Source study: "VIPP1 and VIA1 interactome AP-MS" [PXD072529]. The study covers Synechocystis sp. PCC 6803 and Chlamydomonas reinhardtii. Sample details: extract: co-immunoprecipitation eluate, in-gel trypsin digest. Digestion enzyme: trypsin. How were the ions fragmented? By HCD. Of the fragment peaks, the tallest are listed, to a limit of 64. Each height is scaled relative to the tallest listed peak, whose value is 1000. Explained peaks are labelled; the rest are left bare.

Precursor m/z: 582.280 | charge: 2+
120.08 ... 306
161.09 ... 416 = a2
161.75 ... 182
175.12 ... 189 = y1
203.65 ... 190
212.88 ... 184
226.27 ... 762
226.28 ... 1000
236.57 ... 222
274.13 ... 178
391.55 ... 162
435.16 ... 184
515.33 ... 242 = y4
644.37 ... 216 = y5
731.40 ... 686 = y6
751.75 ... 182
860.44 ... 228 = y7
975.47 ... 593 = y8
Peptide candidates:
#1 TSDESENLLR: near certain, 99%
PTMs: none; Chemical formula: C46H78N14O21; Calculated mass: 1162.5466 Da; Cleavages seen: 6 of 9; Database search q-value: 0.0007; Protein's organism: Chlamydomonas reinhardtii; Precursor neutral mass: 1162.545 Da; Order not shown by the fragments: T1-S2, N7-L9